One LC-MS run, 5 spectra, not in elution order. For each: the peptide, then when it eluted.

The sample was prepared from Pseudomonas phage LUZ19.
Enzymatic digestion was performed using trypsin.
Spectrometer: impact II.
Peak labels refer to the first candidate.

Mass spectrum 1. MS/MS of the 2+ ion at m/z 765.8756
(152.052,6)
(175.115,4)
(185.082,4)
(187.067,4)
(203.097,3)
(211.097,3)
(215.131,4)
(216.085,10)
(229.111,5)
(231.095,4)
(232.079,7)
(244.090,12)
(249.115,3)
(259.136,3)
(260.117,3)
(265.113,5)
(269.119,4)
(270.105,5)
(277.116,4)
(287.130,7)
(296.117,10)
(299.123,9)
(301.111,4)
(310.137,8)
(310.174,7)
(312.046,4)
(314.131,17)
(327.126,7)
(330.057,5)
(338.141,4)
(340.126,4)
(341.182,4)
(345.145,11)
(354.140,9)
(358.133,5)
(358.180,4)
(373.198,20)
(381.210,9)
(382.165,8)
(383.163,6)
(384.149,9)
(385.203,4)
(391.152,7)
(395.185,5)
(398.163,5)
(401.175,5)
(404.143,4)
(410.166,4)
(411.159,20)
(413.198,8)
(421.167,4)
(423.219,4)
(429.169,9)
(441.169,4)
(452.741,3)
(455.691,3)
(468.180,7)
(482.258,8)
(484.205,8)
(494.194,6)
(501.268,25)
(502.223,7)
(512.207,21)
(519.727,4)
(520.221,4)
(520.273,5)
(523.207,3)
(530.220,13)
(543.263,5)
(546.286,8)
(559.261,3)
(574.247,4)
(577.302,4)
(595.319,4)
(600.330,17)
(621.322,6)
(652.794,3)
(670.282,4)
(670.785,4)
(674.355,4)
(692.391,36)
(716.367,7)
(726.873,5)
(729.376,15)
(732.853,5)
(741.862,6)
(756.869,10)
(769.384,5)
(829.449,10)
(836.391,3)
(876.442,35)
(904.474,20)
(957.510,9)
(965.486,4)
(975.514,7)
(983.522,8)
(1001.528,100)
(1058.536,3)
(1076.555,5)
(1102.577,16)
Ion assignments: 1001.528: y9; 692.391: y6; 501.268: y9²⁺; 512.207: b7-H2O; 904.474: y8; 411.159: b6-H2O; 1102.577: y10; 530.220: b7; 244.090: b3; 756.869: precursor-H2O²⁺; 429.169: b6; 381.210: y3; 546.286: internal PLTAY; 983.522: y9-H2O; 482.258: y4; 310.137: internal PPD; 502.223: a7; 287.130: internal GGAT; 310.174: y2; 621.322: internal PPDPLT; 401.175: a6; 358.133: b5; 520.273: internal PPDPL; 340.126: b5-H2O; 423.219: internal PDPL; 301.111: b4; 452.741: y8²⁺
Possible peptides:
1. GGEGGATPPDPLTAYK, probability 0.99
RT (min): 49.6

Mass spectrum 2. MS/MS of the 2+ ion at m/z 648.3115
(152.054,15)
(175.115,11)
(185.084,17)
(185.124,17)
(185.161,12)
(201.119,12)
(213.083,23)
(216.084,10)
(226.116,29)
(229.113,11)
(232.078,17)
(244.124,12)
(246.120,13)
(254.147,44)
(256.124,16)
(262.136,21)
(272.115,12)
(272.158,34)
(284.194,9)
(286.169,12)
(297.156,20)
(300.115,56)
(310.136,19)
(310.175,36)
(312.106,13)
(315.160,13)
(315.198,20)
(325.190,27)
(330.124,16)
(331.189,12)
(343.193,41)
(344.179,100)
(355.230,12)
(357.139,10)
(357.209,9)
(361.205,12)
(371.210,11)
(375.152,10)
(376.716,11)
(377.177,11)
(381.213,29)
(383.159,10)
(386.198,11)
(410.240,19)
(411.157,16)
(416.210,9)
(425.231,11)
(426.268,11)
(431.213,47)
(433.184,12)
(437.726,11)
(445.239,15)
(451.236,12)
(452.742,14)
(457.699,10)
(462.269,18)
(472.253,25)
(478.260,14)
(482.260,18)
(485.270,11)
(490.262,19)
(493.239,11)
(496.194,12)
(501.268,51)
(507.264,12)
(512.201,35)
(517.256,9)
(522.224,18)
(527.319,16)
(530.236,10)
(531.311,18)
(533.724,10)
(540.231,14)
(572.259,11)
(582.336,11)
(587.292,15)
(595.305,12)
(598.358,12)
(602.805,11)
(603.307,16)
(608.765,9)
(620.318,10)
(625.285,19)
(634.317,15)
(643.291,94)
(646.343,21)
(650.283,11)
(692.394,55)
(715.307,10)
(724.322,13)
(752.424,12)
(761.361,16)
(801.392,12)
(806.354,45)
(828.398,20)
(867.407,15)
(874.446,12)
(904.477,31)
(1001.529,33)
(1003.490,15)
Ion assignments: 344.179: y3; 643.291: y6; 300.115: internal PDS; 431.213: y4; 806.354: y7; 254.147: b3-H2O; 343.193: b4; 272.158: b3; 325.190: b4-H2O; 472.253: b5-H2O; 315.198: a4; 625.285: y6-H2O; 490.262: b5; 462.269: a5; 229.113: y2-H2O
Possible peptides:
1. GTLAFYPDSPDL, probability 0.99
RT (min): 70.7

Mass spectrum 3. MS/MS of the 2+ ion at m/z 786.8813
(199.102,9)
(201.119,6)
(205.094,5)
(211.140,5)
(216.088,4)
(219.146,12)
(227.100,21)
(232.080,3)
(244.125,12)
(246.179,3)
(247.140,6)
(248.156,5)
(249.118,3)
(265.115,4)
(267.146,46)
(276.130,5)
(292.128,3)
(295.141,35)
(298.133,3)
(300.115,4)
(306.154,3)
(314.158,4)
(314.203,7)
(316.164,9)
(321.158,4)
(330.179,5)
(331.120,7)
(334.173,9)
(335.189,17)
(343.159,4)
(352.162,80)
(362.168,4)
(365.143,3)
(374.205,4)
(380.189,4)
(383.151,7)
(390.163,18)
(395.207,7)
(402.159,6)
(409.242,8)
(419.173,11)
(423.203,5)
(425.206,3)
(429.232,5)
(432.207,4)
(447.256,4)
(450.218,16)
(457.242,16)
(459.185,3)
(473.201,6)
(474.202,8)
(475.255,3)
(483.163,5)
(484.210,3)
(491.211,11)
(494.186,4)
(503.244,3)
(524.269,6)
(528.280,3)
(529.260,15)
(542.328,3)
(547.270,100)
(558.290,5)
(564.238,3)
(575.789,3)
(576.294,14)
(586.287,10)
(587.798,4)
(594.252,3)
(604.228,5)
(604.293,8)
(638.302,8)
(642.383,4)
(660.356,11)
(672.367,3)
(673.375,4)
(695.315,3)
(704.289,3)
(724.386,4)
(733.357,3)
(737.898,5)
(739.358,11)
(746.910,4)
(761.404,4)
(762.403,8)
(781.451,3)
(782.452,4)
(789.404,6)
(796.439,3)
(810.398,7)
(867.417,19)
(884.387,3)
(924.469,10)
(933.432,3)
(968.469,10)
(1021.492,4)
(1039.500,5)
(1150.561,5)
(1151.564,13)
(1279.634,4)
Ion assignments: 547.270: y5; 352.162: b3; 267.146: a2; 295.141: b2; 227.100: internal PE; 390.163: internal PEY; 335.189: y3; 450.218: y4; 529.260: y5-H2O; 660.356: y6; 491.211: internal PEYT; 924.469: y8; 604.293: internal PEYTL; 395.207: a4; 1150.561: y10; 248.156: y2; 423.203: b4; 432.207: y4-H2O; 300.115: internal PN(deam)S; 761.404: y7; 265.115: internal YT; 475.255: internal YTLP; 575.789: y10²⁺
Possible peptides:
1. FFGAPEYTLPN(deam)STK, probability 0.98
RT (min): 61.3

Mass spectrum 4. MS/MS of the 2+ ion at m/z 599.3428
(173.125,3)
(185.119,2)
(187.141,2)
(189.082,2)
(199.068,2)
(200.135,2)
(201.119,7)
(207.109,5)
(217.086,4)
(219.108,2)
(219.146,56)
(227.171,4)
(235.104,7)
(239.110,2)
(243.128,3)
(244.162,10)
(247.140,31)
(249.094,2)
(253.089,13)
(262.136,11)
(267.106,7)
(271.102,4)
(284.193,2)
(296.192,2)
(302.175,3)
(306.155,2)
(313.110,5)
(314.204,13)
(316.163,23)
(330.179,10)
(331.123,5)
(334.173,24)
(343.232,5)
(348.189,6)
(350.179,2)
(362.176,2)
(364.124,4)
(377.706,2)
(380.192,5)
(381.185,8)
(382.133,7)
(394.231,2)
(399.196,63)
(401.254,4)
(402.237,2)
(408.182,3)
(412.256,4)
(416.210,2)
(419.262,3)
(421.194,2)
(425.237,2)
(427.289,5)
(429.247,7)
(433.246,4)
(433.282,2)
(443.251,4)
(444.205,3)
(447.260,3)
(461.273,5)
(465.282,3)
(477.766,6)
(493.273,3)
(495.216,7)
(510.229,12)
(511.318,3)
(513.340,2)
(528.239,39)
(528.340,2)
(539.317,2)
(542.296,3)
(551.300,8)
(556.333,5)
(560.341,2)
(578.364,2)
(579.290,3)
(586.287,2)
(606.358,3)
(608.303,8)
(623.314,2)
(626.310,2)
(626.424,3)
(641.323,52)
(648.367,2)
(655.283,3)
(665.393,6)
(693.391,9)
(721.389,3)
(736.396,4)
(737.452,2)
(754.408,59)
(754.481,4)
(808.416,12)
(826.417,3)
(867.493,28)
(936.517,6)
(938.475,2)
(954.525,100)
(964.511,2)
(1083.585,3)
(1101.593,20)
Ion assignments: 954.525: b9; 244.162: y2; 936.517: b9-H2O; 313.110: b3-H2O; 343.232: y3; 331.123: b3; 754.481: y7; 217.086: b2; 444.205: b4; 626.424: y6; 737.452: y7-NH3; 416.210: a4; 199.068: b2-H2O; 513.340: y5
Possible peptides:
1. DTNIQLAVVPK, probability 0.95
RT (min): 53.5

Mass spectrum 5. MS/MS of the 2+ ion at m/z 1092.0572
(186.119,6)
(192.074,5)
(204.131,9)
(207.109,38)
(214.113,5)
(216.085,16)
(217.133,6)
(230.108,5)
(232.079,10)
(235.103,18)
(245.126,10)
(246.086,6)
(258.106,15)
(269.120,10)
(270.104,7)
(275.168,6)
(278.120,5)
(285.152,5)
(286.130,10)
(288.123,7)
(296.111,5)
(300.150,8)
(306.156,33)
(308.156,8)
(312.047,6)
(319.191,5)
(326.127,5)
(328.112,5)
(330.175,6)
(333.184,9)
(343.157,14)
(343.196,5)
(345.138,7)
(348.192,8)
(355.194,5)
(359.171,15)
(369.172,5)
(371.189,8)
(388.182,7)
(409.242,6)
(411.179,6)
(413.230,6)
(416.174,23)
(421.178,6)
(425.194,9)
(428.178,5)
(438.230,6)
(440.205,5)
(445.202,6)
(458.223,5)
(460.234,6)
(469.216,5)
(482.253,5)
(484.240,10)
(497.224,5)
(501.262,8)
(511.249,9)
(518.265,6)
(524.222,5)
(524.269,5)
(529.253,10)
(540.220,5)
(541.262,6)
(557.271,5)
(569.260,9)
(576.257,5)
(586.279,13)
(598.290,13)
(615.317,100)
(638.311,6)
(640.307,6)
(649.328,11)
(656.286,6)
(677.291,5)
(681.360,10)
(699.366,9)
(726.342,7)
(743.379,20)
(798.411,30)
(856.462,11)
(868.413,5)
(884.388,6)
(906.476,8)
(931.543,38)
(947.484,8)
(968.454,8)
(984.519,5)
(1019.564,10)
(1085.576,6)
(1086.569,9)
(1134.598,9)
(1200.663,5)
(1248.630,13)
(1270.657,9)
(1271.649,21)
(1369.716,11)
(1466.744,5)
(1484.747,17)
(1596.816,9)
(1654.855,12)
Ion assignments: 615.317: y6; 416.174: b4; 743.379: y7; 1484.747: y14; 586.279: b6; 598.290: y6-NH3; 1654.855: y16; 856.462: y8; 1369.716: y13; 681.360: b7-H2O; 269.120: b3-H2O; 529.253: b5; 333.184: y3; 569.260: b6-NH3; 1270.657: y12; 511.249: b5-H2O; 699.366: b7; 501.262: a5; 371.189: internal QEL; 345.138: internal SQE; 388.182: a4; 726.342: y7-NH3; 270.104: b3-NH3; 1085.576: y10; 518.265: y5; 984.519: y9; 458.223: internal SQEL; 343.196: internal TQL; 1466.744: y14-H2O
Possible peptides:
1. ASQELGIN(deam)VGQTQLQPGQSAR, probability 0.95
RT (min): 52.3